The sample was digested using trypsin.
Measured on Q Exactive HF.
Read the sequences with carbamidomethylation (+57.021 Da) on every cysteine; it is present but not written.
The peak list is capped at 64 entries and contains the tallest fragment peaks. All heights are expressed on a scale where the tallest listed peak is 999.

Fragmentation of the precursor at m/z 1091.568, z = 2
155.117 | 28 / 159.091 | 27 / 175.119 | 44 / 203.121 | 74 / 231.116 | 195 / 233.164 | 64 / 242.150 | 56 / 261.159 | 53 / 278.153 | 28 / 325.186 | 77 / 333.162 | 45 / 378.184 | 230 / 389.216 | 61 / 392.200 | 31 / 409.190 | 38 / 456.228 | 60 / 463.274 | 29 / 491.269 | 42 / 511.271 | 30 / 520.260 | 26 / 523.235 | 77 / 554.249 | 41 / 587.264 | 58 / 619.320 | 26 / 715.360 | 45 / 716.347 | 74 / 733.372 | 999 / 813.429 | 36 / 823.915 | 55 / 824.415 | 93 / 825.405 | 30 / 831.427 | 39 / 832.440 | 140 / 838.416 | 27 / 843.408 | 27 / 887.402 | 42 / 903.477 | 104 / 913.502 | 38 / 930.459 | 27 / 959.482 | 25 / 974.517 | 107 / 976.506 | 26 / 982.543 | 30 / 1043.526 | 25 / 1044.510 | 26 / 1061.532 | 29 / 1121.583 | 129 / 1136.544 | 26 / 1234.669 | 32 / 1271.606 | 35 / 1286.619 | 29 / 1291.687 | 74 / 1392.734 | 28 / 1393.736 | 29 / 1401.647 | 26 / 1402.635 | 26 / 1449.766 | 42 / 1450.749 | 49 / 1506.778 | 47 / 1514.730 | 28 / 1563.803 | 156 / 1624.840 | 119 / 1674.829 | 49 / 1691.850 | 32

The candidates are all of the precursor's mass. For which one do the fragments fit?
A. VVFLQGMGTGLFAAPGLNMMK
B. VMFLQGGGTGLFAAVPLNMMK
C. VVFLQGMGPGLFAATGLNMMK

B = VMFLQGGGTGLFAAVPLNMMK.

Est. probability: 0.99
Annotation: 203.121 (a2), 231.116 (b2), 233.164 (FL-CO internal), 242.150 (LQ internal), 261.159 (FL internal), 278.153 (y2), 325.186 (PLN internal), 378.184 (b3), 389.216 (FLQ internal), 392.200 (MFL internal), 409.190 (y3), 456.228 (PLNM internal), 463.274 (a4), 491.269 (b4), 520.260 (MFLQ internal), 523.235 (y4), 587.264 (PLNMM internal), 619.320 (b5), 715.360 (b7-H2O), 716.347 (b7-NH3), 733.372 (b7), 832.440 (y7), 903.477 (y8), 930.459 (b10-H2O), 974.517 (y9), 976.506 (y19^2), 1043.526 (b11-H2O), 1044.510 (b11-NH3), 1061.532 (b11), 1121.583 (y10), 1234.669 (y11), 1291.687 (y12), 1392.734 (y13), 1393.736 (y13 13C), 1449.766 (b15), 1506.778 (y15), 1563.803 (y16), 1674.829 (y17-NH3), 1691.850 (y17)